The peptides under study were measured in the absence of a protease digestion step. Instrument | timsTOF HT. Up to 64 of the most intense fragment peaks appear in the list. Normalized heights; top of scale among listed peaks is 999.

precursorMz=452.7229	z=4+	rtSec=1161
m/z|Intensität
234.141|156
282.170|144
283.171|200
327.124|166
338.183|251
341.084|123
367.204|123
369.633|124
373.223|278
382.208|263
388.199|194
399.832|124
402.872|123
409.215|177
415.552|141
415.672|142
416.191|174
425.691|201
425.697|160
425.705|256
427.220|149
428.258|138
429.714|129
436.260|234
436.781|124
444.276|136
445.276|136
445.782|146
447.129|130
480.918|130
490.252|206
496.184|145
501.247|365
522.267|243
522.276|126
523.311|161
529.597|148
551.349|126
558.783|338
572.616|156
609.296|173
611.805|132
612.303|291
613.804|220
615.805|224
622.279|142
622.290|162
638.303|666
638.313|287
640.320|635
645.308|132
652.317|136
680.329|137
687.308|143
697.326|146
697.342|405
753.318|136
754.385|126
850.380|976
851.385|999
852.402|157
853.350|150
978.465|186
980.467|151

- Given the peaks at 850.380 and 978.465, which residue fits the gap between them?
  A gap of 128.085 fits lysine (K), residue mass 128.095.

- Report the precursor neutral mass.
  Mass (neutral) 1806.862 Da, computed as (m/z − 1.00728) × 4.

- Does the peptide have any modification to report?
  Yes, report oxidation on M2.

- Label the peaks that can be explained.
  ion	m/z
y2	338.183
y3	501.247
y4	638.303
y5	753.318
y6	850.380
y6^2	425.697
y7	978.465
y9^2	611.805
y10^2	640.320
y10^3	427.220
y11^2	697.342
b6-CH4SO	522.267
b12-H2O^2	645.308
int PFK	373.223
int PING	382.208
int NGPF	416.191
y6+i	851.385

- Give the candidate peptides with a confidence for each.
  1) GM[Oxidation]PINGPFKPDHYRY (prob. 0.99)

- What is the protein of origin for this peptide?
  Adenosylhomocysteinase (Ahcy, P50247), residues 418 to 432; it is shared, with other genes numbering 2.

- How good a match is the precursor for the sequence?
  Compared with the calculated m/z (452.7201), the error amounts to +6.3 ppm.

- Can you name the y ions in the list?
  y2, y3, y4, y5, y6, y7, y9, y10 and y11.

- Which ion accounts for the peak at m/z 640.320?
  m/z 640.320, ion y10^2, the last 10 residues (GPFKPDHYRY), charge 2+.